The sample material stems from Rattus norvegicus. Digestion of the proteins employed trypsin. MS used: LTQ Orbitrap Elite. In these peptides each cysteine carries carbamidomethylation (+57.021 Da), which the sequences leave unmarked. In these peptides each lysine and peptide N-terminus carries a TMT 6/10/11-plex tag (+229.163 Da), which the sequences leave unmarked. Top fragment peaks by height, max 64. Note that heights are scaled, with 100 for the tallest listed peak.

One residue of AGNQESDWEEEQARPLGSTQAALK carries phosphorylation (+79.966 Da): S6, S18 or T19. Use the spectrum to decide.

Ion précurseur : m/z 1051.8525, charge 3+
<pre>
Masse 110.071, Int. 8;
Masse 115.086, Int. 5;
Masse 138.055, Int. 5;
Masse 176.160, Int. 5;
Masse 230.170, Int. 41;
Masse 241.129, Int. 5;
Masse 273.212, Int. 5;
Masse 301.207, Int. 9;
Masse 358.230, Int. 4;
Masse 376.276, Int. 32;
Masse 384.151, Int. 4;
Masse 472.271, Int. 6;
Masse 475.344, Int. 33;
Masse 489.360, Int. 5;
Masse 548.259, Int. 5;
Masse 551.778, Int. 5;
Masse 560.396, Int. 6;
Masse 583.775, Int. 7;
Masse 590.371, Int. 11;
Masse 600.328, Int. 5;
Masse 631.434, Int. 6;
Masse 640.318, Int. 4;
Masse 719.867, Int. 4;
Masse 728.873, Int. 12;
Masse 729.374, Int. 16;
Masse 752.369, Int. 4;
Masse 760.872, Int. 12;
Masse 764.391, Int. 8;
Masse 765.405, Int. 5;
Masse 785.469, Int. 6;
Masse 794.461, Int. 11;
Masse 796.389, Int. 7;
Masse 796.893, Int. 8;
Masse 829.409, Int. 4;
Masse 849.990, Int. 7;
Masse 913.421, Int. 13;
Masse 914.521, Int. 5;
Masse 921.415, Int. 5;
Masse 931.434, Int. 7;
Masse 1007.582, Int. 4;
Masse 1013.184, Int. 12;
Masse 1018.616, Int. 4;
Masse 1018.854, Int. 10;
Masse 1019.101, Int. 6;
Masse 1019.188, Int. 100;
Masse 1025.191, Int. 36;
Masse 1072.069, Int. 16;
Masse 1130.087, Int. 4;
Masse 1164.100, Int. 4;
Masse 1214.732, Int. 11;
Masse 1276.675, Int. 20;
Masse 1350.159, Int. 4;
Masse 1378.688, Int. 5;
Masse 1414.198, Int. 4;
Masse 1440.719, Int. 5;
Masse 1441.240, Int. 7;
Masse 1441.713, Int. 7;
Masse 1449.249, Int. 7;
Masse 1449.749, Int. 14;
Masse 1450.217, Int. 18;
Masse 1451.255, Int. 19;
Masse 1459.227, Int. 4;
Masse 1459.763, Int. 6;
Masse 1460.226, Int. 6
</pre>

The site turns out to be S6: AGNQES[Phospho]DWEEEQARPLGSTQAALK. Ion evidence (y14 2+ at 849.990, y17 2+ at 1072.069 and y10 at 1214.732) fits S6, not S18. Take y14 2+ at 849.990, y17 2+ at 1072.069 and y10 at 1214.732: this evidence fits S6 and not T19.

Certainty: near certain
Fragment ions: 230.170 = tag ion | 273.212 = a1 | 301.207 = b1 | 358.230 = b2 | 376.276 = y1 | 472.271 = b3 | 489.360 = y2 | 560.396 = y3 | 600.328 = b4 | 631.434 = y4 | 729.374 = b5 | 785.469 = y13 2+ | 849.990 = y14 2+ | 913.421 = b7-H3PO4 | 921.415 = b14-H3PO4 2+ | 1019.188 = p-H3PO4 3+ | 1072.069 = y17 2+ | 1164.100 = y19-H3PO4 2+ | 1214.732 = y10